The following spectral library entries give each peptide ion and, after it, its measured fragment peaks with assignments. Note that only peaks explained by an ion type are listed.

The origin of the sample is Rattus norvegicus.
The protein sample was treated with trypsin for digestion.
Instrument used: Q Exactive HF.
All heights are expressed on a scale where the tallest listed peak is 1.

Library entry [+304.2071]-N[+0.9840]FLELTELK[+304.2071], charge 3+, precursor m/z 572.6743
120.081[0.035] [immonium F];
187.144[0.015] [int LT-CO];
197.128[0.119] [int LT-H2O];
203.103[0.064] [int TE-CO];
213.087[0.024] [int TE-H2O];
215.139[0.059] [int LT];
225.123[0.053] [int LE-H2O];
231.097[0.067] [int TE];
243.134[0.040] [int LE];
305.214[0.055] [whole tag];
326.171[0.047] [int ELT-H2O];
344.181[0.012] [int ELT];
420.241[0.268] [b1];
451.320[0.625] [y1];
539.314[0.011] [a2];
564.404[0.467] [y2];
567.310[0.478] [b2];
652.399[0.053] [a3];
675.437[0.053] [y3-H2O];
680.394[0.519] [b3];
693.447[0.181] [y3];
776.484[0.020] [y4-H2O];
781.441[0.087] [a4];
794.494[0.149] [y4];
809.436[1.000] [b4];
894.526[0.028] [a5];
907.578[0.018] [y5];
922.520[0.129] [b5];
1005.558[0.117] [b6-H2O];
1023.568[0.050] [b6];
1134.600[0.014] [b7-H2O];
1152.611[0.031] [b7]
Est. probability: 99%

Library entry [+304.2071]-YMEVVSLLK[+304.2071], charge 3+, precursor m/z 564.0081
169.097[0.035] [int VS-H2O];
173.128[0.078] [int SL-CO];
183.113[0.011] [int SL-H2O];
187.108[0.020] [int VS];
201.123[0.031] [int SL];
305.214[0.040] [whole tag];
440.283[0.018] [a1];
451.320[0.557] [y1];
468.278[0.129] [b1];
599.318[0.166] [b2];
677.488[0.098] [y3];
700.366[0.056] [a3];
728.361[1.000] [b3];
746.507[0.013] [y4-H2O];
764.520[0.167] [y4];
799.434[0.064] [a4];
809.417[0.018] [b4-H2O];
827.429[0.621] [b4];
863.588[0.022] [y5];
926.497[0.080] [b5];
995.519[0.289] [b6-H2O];
1013.529[0.116] [b6];
1108.603[0.018] [b7-H2O]
Est. probability: 99%